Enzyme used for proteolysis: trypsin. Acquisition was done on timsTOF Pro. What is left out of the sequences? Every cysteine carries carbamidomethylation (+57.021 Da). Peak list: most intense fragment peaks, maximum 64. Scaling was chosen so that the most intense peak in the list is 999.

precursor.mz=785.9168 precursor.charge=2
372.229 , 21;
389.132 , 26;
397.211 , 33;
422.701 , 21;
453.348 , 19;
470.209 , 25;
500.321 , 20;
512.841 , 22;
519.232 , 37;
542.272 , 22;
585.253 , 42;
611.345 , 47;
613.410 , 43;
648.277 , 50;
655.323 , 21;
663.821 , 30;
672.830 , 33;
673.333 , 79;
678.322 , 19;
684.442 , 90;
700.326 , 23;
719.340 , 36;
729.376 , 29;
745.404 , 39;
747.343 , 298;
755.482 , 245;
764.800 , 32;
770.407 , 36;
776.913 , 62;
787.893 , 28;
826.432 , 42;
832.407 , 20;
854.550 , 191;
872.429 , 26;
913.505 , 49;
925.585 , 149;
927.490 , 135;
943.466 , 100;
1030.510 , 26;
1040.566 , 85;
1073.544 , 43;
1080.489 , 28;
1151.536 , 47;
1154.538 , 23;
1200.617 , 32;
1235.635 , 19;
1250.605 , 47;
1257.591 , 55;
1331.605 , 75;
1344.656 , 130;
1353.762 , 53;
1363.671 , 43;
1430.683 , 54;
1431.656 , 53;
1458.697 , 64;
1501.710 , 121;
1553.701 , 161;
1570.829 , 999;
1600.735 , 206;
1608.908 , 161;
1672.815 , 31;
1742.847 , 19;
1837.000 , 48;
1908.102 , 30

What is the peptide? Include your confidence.
ILSGCLTSQLTYSK
Posterior probability: 99%

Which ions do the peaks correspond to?
y3 397.211, y5 611.345, y7 826.432, y8 927.490, y9 1040.566, y10 1200.617, y12 1344.656, y12(2+) 672.830, y13(2+) 729.376, b7 745.404, y12-H2O(2+) 663.821, b9-NH3 943.466, prec-H2O(2+) 776.913, prec 1570.829